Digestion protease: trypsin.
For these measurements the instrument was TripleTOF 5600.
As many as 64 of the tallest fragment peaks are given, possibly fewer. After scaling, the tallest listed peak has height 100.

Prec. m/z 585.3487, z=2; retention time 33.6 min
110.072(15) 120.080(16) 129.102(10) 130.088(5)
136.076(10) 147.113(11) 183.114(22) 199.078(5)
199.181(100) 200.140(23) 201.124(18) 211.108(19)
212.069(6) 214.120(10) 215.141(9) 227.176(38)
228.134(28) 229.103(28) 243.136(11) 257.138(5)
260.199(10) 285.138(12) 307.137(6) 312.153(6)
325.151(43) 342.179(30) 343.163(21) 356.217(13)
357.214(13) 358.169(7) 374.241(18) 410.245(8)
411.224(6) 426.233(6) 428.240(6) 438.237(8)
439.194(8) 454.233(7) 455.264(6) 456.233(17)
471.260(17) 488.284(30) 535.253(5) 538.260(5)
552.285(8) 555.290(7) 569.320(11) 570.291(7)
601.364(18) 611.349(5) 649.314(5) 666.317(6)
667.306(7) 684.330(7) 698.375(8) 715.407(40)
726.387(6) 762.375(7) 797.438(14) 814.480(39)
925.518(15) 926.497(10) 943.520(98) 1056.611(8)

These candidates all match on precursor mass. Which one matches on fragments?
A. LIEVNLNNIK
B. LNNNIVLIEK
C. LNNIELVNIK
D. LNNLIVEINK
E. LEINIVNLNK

LIEVNLNNIK, labeled A.

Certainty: 99%
Ions assigned:
mz,ion
147.113,y1+
260.199,y2+
374.241,y3+
488.284,y4+
601.364,y5+
715.407,y6+
814.480,y7+
943.520,y8+
1056.611,y9+
227.176,b2+
356.217,b3+
569.320,b5+
129.102,y1-H2O+
130.088,y1-NH3+
357.214,y3-NH3+
471.260,y4-NH3+
698.375,y6-NH3+
797.438,y7-NH3+
925.518,y8-H2O+
926.497,y8-NH3+
199.181,a2+
200.140,internal NL-CO
214.120,internal VN
215.141,internal IE-CO
228.134,internal NL
243.136,internal IE
325.151,internal EVN-H2O
342.179,internal NLN
343.163,internal EVN
455.264,internal LNNI